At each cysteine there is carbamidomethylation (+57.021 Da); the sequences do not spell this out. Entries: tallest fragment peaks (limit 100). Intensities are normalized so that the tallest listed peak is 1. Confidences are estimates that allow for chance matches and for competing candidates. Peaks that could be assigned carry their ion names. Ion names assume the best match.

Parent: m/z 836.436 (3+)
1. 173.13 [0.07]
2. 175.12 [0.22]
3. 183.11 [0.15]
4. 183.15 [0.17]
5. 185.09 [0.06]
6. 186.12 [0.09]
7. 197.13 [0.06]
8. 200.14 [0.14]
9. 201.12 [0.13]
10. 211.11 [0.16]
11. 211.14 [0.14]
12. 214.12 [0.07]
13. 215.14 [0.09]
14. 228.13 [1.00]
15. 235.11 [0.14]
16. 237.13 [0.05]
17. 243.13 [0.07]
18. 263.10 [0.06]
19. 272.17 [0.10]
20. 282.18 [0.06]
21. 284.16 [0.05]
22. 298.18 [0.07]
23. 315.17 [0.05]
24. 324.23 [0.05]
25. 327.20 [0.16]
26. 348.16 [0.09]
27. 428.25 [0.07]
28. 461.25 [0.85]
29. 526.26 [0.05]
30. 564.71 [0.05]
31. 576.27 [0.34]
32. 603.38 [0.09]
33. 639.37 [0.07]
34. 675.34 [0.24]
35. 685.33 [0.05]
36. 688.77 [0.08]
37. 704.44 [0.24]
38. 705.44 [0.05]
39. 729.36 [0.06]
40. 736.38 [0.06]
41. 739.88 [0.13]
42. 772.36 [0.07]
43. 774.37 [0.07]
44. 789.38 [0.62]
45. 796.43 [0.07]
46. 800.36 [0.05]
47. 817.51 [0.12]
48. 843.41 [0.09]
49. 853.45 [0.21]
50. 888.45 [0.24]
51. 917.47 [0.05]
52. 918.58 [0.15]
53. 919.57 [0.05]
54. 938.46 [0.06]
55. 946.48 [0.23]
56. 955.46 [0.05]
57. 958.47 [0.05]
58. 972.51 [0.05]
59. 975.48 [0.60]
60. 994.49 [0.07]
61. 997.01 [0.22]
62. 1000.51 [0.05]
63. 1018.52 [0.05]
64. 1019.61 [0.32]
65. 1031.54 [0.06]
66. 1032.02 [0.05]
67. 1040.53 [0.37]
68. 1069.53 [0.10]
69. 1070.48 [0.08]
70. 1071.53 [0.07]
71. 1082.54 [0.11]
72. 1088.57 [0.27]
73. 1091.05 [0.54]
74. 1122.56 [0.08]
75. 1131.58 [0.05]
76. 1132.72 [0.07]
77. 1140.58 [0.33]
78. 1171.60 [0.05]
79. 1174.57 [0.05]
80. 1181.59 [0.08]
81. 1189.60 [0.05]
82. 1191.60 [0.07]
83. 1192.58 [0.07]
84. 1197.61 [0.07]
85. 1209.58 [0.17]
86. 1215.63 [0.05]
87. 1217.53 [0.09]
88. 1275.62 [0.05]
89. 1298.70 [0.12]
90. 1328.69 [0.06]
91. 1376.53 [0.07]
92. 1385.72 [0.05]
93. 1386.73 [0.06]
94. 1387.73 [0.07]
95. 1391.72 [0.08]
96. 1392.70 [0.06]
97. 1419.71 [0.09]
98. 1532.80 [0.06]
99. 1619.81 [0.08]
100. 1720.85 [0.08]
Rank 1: no peptide assigned
Neutral mass: 2506.286 Da

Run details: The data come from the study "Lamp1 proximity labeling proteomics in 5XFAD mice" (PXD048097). The sample under study is from Mus musculus. Conditions of this sample: treatment: proximity labeling with Lamp1 bait. The peptides result from digestion with trypsin. MS/MS on Q Exactive, fragmentation by HCD.